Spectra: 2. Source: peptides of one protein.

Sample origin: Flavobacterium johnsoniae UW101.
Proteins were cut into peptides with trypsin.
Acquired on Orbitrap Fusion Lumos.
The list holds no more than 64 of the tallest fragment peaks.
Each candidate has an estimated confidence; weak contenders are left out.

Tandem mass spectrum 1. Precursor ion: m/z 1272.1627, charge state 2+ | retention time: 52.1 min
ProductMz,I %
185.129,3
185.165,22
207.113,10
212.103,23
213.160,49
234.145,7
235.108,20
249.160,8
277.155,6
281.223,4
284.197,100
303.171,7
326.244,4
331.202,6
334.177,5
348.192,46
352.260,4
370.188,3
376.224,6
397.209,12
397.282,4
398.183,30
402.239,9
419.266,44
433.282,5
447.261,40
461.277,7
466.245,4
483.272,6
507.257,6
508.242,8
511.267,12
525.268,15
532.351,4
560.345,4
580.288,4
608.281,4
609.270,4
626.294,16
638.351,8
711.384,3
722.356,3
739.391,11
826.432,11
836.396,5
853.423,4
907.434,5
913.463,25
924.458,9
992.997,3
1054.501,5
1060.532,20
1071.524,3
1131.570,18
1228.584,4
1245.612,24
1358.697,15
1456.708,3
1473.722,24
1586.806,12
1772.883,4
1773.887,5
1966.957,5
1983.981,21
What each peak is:
y2: 234.145
y3: 397.209
y4: 525.268
y5: 638.351
y7: 826.432
y8: 913.463
y9: 1060.532
y10: 1131.570
y11: 1245.612
y12: 1358.697
y13: 1473.722
y14: 1586.806
y15: 1772.883
y17: 1983.981
b2: 213.160
b3: 284.197
b4: 447.261
b5: 560.345
y4-H2O: 507.257
y4-NH3: 508.242
y11-NH3: 1228.584
y13-NH3: 1456.708
y17-NH3: 1966.957
a2: 185.165
a4: 419.266
a5: 532.351
internal-IA: 185.129
internal-AY-CO: 207.113
internal-PN: 212.103
internal-AY: 235.108
internal-YI-CO: 249.160
internal-YI: 277.155
internal-IAY: 348.192
internal-PNW: 398.183
internal-IAYI: 461.277
internal-IPNW: 511.267
internal-PNWID: 626.294
y15 M+1: 1773.887
ID: VIAYIPNWIDLNAFSSTIQYSK (secure, 99%)

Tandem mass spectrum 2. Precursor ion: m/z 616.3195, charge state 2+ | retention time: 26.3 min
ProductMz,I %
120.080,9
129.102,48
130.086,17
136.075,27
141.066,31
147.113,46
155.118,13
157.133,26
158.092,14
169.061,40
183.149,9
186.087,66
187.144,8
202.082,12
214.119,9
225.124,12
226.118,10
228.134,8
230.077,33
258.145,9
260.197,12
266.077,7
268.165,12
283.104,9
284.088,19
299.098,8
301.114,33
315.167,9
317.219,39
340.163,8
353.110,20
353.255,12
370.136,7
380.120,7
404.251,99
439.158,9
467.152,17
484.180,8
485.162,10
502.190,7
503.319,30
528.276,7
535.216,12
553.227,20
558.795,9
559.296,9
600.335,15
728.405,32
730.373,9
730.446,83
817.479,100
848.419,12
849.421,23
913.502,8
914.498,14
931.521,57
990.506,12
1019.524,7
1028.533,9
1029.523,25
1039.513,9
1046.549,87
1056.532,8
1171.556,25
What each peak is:
y1: 147.113
y2: 260.197
y3: 317.219
y4: 404.251
y5: 503.319
y7: 730.446
y8: 817.479
y9: 931.521
y10: 1046.549
b2: 186.087
b3: 301.114
b5: 502.190
y1-H2O: 129.102
y1-NH3: 130.086
y6-NH3: 600.335
y9-NH3: 914.498
y10-H2O: 1028.533
y10-NH3: 1029.523
b2-NH3: 169.061
b3-H2O: 283.104
b3-NH3: 284.088
b5-H2O: 484.180
b5-NH3: 485.162
a2: 158.092
internal-NS: 202.082
internal-NV: 214.119
internal-IN: 228.134
internal-ND: 230.077
internal-SGL: 258.145
internal-NSI: 315.167
ID: ANDNSINVSGLK (secure, 99%)

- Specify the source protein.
  chitinase (Fjoh_4175, A5FC89).

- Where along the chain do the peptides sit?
  VIAYIPNWIDLNAFSSTIQYSK (30-51), ANDNSINVSGLK (508-519).

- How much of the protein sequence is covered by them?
  Together they cover 34 out of 541 residues (6%).